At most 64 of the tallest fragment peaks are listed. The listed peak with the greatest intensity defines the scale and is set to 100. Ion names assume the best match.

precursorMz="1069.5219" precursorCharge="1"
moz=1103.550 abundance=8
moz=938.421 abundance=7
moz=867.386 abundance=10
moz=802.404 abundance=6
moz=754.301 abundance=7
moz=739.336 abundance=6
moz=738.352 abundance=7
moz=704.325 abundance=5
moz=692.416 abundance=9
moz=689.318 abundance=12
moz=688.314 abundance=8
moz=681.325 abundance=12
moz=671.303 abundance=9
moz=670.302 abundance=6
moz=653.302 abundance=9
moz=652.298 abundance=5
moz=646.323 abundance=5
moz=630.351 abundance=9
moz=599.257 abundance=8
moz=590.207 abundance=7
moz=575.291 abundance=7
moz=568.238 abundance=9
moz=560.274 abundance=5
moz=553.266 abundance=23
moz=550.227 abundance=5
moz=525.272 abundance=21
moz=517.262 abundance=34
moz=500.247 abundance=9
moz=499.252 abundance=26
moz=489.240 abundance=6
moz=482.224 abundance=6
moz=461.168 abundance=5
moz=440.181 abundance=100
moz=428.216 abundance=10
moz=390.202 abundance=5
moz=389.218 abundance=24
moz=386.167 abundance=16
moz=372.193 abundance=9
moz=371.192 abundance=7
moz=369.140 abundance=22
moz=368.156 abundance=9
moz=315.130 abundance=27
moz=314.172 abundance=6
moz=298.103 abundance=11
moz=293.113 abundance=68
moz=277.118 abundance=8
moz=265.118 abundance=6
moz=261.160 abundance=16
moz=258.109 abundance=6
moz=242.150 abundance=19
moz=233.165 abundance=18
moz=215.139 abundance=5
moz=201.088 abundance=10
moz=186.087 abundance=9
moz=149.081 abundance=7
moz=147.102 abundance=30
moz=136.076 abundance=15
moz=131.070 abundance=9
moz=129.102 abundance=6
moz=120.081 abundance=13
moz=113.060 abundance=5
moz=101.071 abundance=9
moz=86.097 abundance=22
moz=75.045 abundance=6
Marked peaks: 517.26 [y5] | 630.35 [y6] | 293.11 [b2] | 440.18 [b3] | 553.27 [b4] | 681.33 [b5] | 738.35 [b6] | 867.39 [b7] | 938.42 [b8] | 314.17 [y3-18] | 371.19 [y4-18] | 499.25 [y5-18] | 265.12 [a2] | 525.27 [a4] | 186.09 [internal QG] | 201.09 [internal EA] | 233.17 [internal FI-28] | 242.15 [internal IQ] | 258.11 [internal GEA] | 261.16 [internal FI] | 277.12 [internal EF] | 315.13 [internal QGE] | 372.19 [internal EFI-18] | 386.17 [internal QGEA] | 389.22 [internal FIQ] | 390.20 [internal EFI] | 428.22 [internal IQGE] | 86.10 [imm. L/I] | 101.07 [imm. Q] | 120.08 [imm. F] | 136.08 [imm. Y]
Candidates:
  YEFIQGEAL (confidence 99%)
Mods: none; Calculated mass: 1068.5128 Da; Precursor error: +1.7 ppm; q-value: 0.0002; Organism: Homo sapiens; Neutral mass: 1068.515 Da; Order taken from the database: Y1-E2

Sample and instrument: Material from Homo sapiens was analysed. Digestion enzyme: none used. Mass spectrometer: Q Exactive. Fragmentation method: HCD.